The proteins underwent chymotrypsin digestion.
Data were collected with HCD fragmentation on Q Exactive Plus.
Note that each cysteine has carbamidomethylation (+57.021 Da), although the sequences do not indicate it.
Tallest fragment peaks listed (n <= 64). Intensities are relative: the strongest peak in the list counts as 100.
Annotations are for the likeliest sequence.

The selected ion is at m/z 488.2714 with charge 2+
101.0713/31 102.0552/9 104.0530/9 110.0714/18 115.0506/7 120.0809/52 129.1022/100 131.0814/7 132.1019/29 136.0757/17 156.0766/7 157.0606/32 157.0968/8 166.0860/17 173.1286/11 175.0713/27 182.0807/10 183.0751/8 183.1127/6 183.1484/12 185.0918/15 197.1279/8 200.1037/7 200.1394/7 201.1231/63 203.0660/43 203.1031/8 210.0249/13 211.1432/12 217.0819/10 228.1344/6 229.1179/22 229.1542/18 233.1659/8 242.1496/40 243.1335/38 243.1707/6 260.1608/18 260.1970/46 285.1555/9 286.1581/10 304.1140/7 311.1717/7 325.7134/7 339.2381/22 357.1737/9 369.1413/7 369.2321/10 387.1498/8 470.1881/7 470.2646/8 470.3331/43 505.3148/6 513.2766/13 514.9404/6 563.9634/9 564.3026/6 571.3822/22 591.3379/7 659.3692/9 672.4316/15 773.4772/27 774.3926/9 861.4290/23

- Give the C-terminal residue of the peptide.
  Leucine or isoleucine (L/I)

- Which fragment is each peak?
  132.1019 is y1, 260.1970 is y2, 470.3331 is y4, 571.3822 is y5, 672.4316 is y6, 773.4772 is y7, 203.0660 is b2, 304.1140 is b3, 243.1707 is y2-NH3, 387.1498 is b4-H2O, 175.0713 is a2, 339.2381 is int PIK

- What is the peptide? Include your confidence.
  1) SDTTTPIKL - 0.99

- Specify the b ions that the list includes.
  b2 and b3.